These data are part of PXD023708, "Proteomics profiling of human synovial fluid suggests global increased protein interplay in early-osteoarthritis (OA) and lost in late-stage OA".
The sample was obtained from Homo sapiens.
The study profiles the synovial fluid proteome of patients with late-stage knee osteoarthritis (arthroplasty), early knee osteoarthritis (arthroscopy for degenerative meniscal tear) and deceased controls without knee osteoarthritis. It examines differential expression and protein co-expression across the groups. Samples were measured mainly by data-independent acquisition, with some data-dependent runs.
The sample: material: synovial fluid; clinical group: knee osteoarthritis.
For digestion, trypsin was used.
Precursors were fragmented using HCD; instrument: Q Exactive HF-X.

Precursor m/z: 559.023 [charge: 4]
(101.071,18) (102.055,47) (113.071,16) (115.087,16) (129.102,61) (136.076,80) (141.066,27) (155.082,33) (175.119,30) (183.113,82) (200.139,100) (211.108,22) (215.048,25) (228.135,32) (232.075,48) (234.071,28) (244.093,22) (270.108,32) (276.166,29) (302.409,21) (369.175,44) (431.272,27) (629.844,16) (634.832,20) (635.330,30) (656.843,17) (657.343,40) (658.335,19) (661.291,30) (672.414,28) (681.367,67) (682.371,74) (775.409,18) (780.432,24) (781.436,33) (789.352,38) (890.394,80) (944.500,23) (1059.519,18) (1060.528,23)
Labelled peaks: y1 175.119, y3 431.272, y5 672.414, y10++ 629.844, b2 228.135, b2-NH3 211.108, a1 101.071, a2 200.139, Imm-E 102.055
Proposed sequence: QVEGMEDWKQDSQLQK[Carbamidomethyl]AR
Confidence: 0.40
Observed mass: 2232.063 Da